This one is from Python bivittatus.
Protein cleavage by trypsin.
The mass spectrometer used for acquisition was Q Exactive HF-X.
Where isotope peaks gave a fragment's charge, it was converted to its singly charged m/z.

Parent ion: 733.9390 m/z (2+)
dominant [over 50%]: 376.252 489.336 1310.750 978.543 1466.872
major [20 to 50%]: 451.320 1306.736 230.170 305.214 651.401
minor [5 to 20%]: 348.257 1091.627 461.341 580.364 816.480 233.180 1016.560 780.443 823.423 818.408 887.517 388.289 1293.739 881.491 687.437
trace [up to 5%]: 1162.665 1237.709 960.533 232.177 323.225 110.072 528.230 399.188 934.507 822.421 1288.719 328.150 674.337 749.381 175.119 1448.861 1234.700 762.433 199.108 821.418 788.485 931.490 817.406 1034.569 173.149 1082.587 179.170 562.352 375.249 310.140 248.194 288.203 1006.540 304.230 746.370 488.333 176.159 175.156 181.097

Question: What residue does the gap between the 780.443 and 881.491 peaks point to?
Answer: Subtraction gives 101.048, which matches the residue mass of threonine (T) (101.048).

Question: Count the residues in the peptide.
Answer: Residue count: 8.

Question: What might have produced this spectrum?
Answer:
1. [TMTpro]-ALPTEAQ[Deamidated]K[TMTpro] | 99%

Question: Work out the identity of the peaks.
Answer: 181.097 = internal-PT-H2O, 199.108 = internal-PT, 305.214 = cleaved tag, 310.140 = internal-PTE-H2O, 328.150 = internal-PTE, 348.257 = a1, 376.252 = b1, 399.188 = internal-PTEA, 451.320 = y1, 461.341 = a2, 489.336 = b2, 528.230 = internal-PTEAQ[Deamidated], 562.352 = y2-H2O, 580.364 = y2, 651.401 = y3, 687.437 = b4, 762.433 = y4-H2O, 780.443 = y4, 788.485 = a5, 816.480 = b5, 881.491 = y5, 887.517 = b6, 960.533 = y6-H2O, 978.543 = y6, 1016.560 = b7, 1091.627 = y7, 1466.872 = precursor